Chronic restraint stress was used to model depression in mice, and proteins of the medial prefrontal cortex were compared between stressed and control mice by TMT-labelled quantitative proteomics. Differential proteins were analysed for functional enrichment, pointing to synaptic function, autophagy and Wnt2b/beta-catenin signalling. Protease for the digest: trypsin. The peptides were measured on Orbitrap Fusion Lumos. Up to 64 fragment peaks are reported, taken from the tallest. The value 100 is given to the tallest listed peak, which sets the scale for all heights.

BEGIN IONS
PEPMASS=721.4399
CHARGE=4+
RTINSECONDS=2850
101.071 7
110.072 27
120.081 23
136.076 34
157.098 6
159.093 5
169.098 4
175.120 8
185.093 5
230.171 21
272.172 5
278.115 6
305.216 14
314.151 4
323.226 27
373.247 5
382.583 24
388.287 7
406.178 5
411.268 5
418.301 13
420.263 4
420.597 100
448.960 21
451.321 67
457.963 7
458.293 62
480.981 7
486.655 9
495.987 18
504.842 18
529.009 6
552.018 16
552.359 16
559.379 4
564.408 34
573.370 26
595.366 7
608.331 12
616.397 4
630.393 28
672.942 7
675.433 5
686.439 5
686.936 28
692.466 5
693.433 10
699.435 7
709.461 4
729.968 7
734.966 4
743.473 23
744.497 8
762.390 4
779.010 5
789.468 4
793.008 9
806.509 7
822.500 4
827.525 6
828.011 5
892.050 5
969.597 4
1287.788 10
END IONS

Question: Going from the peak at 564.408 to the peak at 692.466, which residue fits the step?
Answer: A gap of 128.058 fits glutamine (Q), residue mass 128.059.

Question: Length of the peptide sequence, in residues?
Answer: 17 residues in total.

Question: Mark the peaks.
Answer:
101.071 imm Q
110.072 imm H
136.076 imm Y
278.115 int(YN)
305.216 intact tag
382.583 b5 3+
420.597 b6 3+
451.321 y1
458.293 b7 3+
495.987 b8 3+
504.842 b4 2+
529.009 b9 3+
564.408 y2
573.370 b5 2+
630.393 b6 2+
675.433 y3-NH3
686.936 b7 2+
692.466 y3
734.966 b8-NH3 2+
743.473 b8 2+
793.008 b9 2+
806.509 y4
827.525 b10-H2O 2+
828.011 b10-NH3 2+
892.050 b11-H2O 2+

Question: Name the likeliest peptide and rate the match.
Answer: [TMTpro]-K[TMTpro]TLGHNLLVSELYNQLK[TMTpro], 99%

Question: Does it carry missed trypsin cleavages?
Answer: Cleavage was missed after K1, for a total of 1.